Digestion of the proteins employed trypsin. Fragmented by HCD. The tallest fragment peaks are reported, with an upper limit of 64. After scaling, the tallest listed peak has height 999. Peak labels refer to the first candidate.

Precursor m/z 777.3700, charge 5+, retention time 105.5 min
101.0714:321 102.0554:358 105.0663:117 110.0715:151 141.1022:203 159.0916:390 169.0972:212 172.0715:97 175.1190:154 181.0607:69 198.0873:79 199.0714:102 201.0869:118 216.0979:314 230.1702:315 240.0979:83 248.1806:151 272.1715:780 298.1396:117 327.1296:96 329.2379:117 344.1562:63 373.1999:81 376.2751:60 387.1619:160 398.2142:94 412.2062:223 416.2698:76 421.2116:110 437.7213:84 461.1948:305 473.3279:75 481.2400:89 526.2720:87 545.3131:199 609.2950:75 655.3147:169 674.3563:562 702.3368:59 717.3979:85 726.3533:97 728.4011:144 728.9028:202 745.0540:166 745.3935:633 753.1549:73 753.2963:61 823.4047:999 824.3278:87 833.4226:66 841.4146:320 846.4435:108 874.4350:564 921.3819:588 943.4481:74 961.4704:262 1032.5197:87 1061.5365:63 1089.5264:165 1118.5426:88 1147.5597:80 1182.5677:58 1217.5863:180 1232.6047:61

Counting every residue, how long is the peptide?
Residue count: 31.

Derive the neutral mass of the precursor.
3881.814 Da. Working: subtract the proton mass 1.00728 from the m/z, then multiply by 5.

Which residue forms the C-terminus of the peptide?
R, arginine.

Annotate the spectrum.
y1 +R: 175.1190
y2 +P: 272.1715
y6: 753.2963
y7 +A: 824.3278
y8 +P: 921.3819
y8++: 461.1948
y18+++: 726.3533
b1 +[TMT6plex]-V: 329.2379
b2 +S: 416.2698
b3 +E: 545.3131
b4 +E: 674.3563
b5 +A: 745.3935
b6 +E: 874.4350
b7 +S: 961.4704
b8 +Q: 1089.5264
b9 +Q: 1217.5863
b14++: 1032.5197
b16++ +GD: 1118.5426
b17++ +Q: 1182.5677
y4-H3PO4: 398.2142
y5-H3PO4: 526.2720
y6-H3PO4: 655.3147
y8-H3PO4: 823.4047
y8-H3PO4++: 412.2062
b7-H2O: 943.4481
a5: 717.3979
a6: 846.4435
a8: 1061.5365
PA-CO internal: 141.1022
PA internal: 169.0972
NG internal: 172.0715
SQ-H2O internal: 198.0873
EA internal: 201.0869
SQ internal: 216.0979
PAE internal: 298.1396
SQQ internal: 344.1562
SQNG internal: 387.1619
imm. Q: 101.0714
imm. E: 102.0554
imm. W: 159.0916
tag ion: 230.1702

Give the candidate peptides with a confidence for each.
[TMT6plex]-VSEEAESQQWDTSK[TMT6plex]GDQVSQNGLPAEQGS[Phospho]PR
Reliability: confident, 99%
Other possibilities: none in contention

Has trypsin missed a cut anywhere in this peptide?
The count is 1, after K14.

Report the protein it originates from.
Spectrin beta chain, non-erythrocytic 1 (Sptbn1, Q62261), residues 2109 to 2139.